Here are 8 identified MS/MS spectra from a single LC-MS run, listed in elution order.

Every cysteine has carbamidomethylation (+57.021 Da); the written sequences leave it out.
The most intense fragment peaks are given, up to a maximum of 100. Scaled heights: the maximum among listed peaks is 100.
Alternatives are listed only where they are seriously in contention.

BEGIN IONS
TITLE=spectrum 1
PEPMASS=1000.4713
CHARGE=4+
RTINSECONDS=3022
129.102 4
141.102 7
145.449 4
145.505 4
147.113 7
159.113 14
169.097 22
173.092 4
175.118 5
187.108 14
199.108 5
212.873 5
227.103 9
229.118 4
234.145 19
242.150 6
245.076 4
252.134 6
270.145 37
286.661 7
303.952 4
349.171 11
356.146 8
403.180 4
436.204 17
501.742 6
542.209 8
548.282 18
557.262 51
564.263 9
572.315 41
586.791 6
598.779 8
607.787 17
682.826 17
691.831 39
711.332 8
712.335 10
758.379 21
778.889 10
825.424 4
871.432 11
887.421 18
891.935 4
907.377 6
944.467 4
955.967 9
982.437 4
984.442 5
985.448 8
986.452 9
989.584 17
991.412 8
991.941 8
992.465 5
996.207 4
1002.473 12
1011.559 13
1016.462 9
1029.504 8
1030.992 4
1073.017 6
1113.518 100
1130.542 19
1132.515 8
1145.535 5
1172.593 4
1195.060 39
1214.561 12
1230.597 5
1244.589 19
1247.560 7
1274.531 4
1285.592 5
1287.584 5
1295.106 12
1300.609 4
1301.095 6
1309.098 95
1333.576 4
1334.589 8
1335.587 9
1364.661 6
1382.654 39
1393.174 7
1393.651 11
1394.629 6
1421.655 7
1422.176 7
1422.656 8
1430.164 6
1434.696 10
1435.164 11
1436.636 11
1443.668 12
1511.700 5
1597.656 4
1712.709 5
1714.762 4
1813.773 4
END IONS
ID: RYVEPPEMIGPMRPEQFSDEVEPATPEEGEPATQR
Match confidence: 0.99
Explained intensity: 67%
Peak annotations: 141.102 (internal PA-CO); 169.097 (internal PA); 173.092 (internal AT); 175.118 (y1); 199.108 (internal TP); 227.103 (internal EP); 229.118 (internal VE); 245.076 (internal DE); 252.134 (internal PAT-H2O); 270.145 (internal PAT); 286.661 (y5++); 356.146 (internal PEE); 501.742 (b8++); 542.209 (internal PEEGE); 548.282 (b4); 557.262 (y10++); 572.315 (y5); 586.791 (b10++); 598.779 (y11-H2O++); 607.787 (y11++); 682.826 (y13-H2O++); 691.831 (y13++); 758.379 (y7); 778.889 (b13++); 871.432 (b7); 887.421 (y8); 891.935 (b15++); 955.967 (b16++); 985.448 (b8-NH3); 986.452 (b8-NH3 iso1); 996.207 (p-NH3++++); 1002.473 (b8); 1016.462 (y9); 1029.504 (b17++); 1073.017 (b18++); 1113.518 (y10); 1130.542 (b19++); 1195.060 (b20++); 1214.561 (y11); 1244.589 (b21++); 1285.592 (y12); 1309.098 (b22++); 1382.654 (y13); 1435.164 (b25-NH3++); 1443.668 (b25++); 1511.700 (y14)

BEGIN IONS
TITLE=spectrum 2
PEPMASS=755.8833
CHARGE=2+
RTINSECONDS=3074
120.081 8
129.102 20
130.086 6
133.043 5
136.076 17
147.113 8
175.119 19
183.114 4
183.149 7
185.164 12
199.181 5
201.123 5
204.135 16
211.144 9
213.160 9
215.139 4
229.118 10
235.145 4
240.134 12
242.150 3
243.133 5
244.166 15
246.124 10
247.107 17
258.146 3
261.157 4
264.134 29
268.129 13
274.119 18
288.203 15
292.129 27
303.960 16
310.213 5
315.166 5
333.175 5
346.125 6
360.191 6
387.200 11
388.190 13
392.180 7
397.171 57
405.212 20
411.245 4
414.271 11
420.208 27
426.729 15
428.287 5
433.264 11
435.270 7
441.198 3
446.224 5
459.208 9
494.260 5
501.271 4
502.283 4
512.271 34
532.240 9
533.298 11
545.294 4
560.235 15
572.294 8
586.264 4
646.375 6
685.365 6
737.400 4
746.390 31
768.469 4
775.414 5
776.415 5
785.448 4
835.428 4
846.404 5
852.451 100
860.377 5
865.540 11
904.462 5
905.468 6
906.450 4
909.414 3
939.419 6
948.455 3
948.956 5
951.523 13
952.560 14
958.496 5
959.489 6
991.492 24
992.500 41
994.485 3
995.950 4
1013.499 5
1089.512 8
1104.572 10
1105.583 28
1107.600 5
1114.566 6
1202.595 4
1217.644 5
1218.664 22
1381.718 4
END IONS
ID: [-17.0265]-QGVEYVPACLVHR
Match confidence: 0.98
Explained intensity: 27%
From protein: Surfeit locus protein 2 (SURF2, Q15527)
Peak annotations: 133.043 (Imm-C(cam)); 136.076 (Imm-Y); 175.119 (y1); 240.134 (a3); 268.129 (b3); 360.191 (internal YVP); 392.180 (internal VEY); 397.171 (b4); 411.245 (y3); 426.729 (y7++); 532.240 (a5); 560.235 (b5); 835.428 (y7-NH3); 852.451 (y7); 951.523 (y8)
Probable second peptide in the scan: QYIISEELISEGK [z=2] - 147.113 (y1); 204.135 (y2); 292.129 (b2); 333.175 (y3); 405.212 (b3); 420.208 (y4); 646.375 (y6); 904.462 (y8); 991.492 (y9); 1104.572 (y10)

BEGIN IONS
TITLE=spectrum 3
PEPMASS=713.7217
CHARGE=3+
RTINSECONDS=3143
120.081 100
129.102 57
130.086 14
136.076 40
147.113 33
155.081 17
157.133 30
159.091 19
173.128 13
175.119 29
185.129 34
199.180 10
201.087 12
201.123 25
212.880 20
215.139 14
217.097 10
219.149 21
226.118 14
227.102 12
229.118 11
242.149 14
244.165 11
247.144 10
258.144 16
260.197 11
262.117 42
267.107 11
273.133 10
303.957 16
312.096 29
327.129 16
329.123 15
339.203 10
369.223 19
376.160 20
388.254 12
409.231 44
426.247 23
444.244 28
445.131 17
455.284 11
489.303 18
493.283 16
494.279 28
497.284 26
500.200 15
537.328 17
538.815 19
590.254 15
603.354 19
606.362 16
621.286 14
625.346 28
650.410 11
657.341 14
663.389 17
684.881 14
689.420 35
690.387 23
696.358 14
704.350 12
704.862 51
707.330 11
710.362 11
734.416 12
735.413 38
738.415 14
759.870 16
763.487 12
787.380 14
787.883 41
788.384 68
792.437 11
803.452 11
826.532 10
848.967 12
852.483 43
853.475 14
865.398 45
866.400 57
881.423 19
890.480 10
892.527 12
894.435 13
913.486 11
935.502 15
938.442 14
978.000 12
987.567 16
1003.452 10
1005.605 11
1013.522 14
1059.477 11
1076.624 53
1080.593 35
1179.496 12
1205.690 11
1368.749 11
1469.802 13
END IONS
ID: IAEENLTYAELELIKPHR
Match confidence: 0.99
Explained intensity: 19%
From protein: V-set and transmembrane domain-containing protein 4 (VSTM4, Q8IW00)
Peak annotations: 136.076 (Imm-Y); 157.133 (a2); 175.119 (y1); 185.129 (b2); 409.231 (y3); 537.328 (y4); 603.354 (y10++); 650.410 (y5); 684.881 (y11++); 735.413 (y12++); 763.487 (y6); 848.967 (y14++); 892.527 (y7); 913.486 (y15++); 978.000 (y16++); 1005.605 (y8); 1013.522 (y17++); 1205.690 (y10); 1368.749 (y11); 1469.802 (y12)

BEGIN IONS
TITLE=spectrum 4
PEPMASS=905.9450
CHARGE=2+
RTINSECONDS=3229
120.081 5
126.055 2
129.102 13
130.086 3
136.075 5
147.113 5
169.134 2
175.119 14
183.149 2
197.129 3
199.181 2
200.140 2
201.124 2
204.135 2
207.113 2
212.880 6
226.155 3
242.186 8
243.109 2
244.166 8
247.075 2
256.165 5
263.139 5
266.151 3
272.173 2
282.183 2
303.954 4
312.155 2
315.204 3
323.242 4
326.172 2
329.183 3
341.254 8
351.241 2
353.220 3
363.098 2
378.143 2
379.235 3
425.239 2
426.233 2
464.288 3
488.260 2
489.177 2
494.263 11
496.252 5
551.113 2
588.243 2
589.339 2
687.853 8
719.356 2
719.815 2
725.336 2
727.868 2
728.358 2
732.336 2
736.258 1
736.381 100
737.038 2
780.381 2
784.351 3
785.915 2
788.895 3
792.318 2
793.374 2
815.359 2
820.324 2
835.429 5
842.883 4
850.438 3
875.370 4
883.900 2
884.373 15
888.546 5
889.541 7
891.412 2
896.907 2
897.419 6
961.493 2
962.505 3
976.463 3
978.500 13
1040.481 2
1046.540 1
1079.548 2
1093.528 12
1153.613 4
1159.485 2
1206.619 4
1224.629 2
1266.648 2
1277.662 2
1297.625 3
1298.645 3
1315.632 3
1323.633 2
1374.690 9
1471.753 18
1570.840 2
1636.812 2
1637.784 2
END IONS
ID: SFPRDELMPLESAYR
Match confidence: 0.90
Explained intensity: 14%
From protein: Cartilage-associated protein (CRTAP, O75718)
Peak annotations: 120.081 (Imm-F); 136.075 (Imm-Y); 175.119 (y1); 207.113 (a2); 488.260 (b4); 496.252 (y4); 728.358 (b13-H2O++); 732.336 (b6); 780.381 (y13-NH3++); 788.895 (y13++); 835.429 (y7); 897.419 (p-NH3++); 976.463 (b8); 1079.548 (y9); 1297.625 (b11-H2O); 1315.632 (b11); 1323.633 (y11)

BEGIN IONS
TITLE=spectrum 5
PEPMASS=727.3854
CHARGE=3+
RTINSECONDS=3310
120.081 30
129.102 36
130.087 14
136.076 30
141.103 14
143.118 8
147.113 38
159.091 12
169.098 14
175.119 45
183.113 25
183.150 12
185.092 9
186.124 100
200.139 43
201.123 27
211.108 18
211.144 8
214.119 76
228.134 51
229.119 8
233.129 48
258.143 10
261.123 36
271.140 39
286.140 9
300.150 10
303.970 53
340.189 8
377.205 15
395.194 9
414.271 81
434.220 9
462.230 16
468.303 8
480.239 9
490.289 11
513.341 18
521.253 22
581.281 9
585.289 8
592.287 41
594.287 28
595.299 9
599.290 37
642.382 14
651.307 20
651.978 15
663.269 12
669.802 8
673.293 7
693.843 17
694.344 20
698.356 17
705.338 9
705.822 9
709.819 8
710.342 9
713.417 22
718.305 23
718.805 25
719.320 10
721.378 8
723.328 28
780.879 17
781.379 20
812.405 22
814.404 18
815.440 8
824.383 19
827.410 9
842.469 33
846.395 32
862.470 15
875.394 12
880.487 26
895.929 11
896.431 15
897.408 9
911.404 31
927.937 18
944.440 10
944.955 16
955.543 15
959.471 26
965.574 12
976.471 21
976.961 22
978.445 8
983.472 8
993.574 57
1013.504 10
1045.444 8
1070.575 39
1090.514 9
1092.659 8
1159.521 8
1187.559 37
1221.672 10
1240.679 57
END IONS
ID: EVPRPLSTLPMFNVHTGER
Match confidence: 0.99
Explained intensity: 25%
From protein: Alpha-sarcoglycan (SGCA, Q16586)
Peak annotations: 120.081 (Imm-F); 175.119 (y1); 201.123 (a2); 211.108 (b2-H2O); 229.119 (b2); 233.129 (b4-NH3++); 300.150 (y5++); 462.230 (y4); 480.239 (y8++); 581.281 (y5-H2O); 585.289 (y10-H2O++); 594.287 (y10++); 599.290 (y5); 698.356 (y6); 721.378 (p-H2O+++); 812.405 (y7); 862.470 (b8-H2O); 880.487 (b8); 959.471 (y8); 965.574 (a9); 993.574 (b9); 1090.514 (y9); 1187.559 (y10); 1221.672 (b11)
Probable second peptide in the scan: NVGLDIEAEVPAVK [z=2] - 147.113 (y1); 214.119 (b2); 271.140 (b3); 414.271 (y4); 513.341 (y5); 642.382 (y6); 713.417 (y7); 842.469 (y8); 955.543 (y9); 1070.575 (y10); 1240.679 (y12)

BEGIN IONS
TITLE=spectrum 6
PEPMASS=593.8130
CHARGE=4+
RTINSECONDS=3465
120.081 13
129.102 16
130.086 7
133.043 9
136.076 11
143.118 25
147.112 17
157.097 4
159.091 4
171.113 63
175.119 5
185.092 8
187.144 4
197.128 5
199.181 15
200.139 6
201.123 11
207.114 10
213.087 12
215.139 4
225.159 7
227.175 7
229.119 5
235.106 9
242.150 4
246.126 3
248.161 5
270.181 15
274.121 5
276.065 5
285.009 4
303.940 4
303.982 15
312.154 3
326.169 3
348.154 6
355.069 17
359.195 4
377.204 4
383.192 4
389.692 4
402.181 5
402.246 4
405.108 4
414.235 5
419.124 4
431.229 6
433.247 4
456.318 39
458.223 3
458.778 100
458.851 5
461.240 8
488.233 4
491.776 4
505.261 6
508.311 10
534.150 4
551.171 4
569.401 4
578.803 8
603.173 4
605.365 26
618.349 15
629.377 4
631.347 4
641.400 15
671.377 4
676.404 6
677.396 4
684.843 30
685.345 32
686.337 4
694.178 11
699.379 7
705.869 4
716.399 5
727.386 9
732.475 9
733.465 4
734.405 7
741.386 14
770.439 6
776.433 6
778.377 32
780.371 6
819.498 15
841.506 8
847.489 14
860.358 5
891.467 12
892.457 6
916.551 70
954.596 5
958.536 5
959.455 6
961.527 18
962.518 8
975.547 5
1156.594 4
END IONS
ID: KGLDWVKEEAPDILCLQETK
Match confidence: 0.99
Explained intensity: 22%
From protein: DNA repair nuclease/redox regulator APEX1 (APEX1, P27695)
Peak annotations: 129.102 (y1-H2O); 130.086 (y1-NH3); 133.043 (Imm-C(cam)); 147.112 (y1); 159.091 (Imm-W); 248.161 (y2); 359.195 (y3-H2O); 377.204 (y3); 389.692 (y6++); 414.235 (b4); 488.233 (y4-NH3); 505.261 (y4); 578.803 (b10++); 618.349 (y5); 684.843 (b12++); 685.345 (b12++ iso1); 699.379 (b6); 741.386 (b13++); 778.377 (y6); 891.467 (y7); 1156.594 (b10)
Probable second peptide in the scan: AVVPSYIPLVK [z=2] - 171.113 (b2); 270.181 (b3); 456.318 (y4); 569.401 (y5); 819.498 (y7); 916.551 (y8)

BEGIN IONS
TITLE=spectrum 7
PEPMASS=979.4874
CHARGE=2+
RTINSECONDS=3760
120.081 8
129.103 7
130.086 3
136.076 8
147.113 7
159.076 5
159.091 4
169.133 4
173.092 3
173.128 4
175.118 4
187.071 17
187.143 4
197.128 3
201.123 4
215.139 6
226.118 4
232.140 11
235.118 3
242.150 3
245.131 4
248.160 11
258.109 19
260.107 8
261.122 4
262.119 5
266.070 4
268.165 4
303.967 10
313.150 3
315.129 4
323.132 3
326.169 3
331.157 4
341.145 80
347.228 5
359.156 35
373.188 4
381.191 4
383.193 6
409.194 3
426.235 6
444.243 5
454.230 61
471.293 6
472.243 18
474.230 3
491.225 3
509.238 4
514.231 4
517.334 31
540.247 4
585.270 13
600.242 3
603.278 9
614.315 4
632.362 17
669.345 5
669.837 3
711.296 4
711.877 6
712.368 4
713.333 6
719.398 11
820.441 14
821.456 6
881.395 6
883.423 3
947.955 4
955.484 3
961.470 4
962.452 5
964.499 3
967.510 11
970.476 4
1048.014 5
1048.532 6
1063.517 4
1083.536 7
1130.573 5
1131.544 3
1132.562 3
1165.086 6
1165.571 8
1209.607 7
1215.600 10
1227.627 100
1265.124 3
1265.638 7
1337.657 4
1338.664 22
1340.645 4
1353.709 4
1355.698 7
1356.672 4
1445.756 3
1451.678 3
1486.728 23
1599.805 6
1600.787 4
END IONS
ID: DAATIMQPYFTSNGLVTK selected as M+1
Match confidence: 0.90
Explained intensity: 47%
Peak annotations: 120.081 (Imm-F); 129.103 (y1-H2O); 130.086 (y1-NH3); 136.076 (Imm-Y); 147.113 (y1); 159.076 (a2); 173.092 (internal AT); 173.128 (internal VT-CO); 187.071 (b2); 187.143 (internal TI-CO); 197.128 (internal TI-H2O); 201.123 (internal VT); 215.139 (internal TI); 226.118 (internal QP); 245.131 (internal IM); 248.160 (y2); 258.109 (b3); 260.107 (internal MQ); 261.122 (internal PY); 341.145 (b4-H2O); 347.228 (y3); 359.156 (b4); 373.188 (internal IMQ); 444.243 (a5); 454.230 (b5-H2O); 472.243 (b5); 509.238 (internal PYFT); 517.334 (y5); 585.270 (b6-H2O); 603.278 (b6); 669.345 (y12-NH3++); 713.333 (b7-H2O); 970.476 (p-NH3++); 1209.607 (y11-NH3)

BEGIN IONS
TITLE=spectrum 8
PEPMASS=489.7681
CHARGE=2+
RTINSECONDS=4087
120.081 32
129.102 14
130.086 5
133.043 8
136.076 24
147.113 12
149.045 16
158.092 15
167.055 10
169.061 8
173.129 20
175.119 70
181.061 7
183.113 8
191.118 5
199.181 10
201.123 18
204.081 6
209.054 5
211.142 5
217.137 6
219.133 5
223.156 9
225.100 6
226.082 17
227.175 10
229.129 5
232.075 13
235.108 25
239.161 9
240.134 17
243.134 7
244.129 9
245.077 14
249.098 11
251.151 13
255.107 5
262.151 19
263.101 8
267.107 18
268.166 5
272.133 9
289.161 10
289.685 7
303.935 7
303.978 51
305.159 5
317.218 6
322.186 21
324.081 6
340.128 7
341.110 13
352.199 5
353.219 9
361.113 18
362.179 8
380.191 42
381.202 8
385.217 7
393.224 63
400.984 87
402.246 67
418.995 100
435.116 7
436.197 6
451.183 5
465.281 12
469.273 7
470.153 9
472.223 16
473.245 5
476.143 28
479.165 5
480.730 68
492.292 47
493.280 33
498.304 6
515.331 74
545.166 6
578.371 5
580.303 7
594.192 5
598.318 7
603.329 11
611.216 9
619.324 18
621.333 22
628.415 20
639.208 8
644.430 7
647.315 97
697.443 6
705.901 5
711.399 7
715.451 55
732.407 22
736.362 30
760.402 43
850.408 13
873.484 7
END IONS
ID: [-17.0265]-QGVLEHILS
Match confidence: 0.90
Explained intensity: 14%
From protein: DNA replication complex GINS protein PSF1 (GINS1, Q14691)
Peak annotations: 169.061 (b2); 201.123 (y2-H2O); 219.133 (y2); 240.134 (a3); 469.273 (y4); 580.303 (y5-H2O); 598.318 (y5); 619.324 (a6); 647.315 (b6); 711.399 (y6); 732.407 (a7); 760.402 (b7); 873.484 (b8)

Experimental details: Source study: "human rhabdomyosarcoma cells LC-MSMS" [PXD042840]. organism=Homo sapiens. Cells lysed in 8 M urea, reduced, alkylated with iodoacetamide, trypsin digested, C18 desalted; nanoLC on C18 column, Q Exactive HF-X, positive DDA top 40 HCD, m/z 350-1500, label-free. Conditions of this sample: strain: RD cell line; EV-A71 strain H; material: cells; medium: DMEM with 2% FBS; treatment: EV-A71 infection + Pien Tze Huang; dose: 20 µg/mL Pien Tze Huang; MOI 0.01; time: 24 h. Enzyme: trypsin. The peptide ions were fragmented by HCD.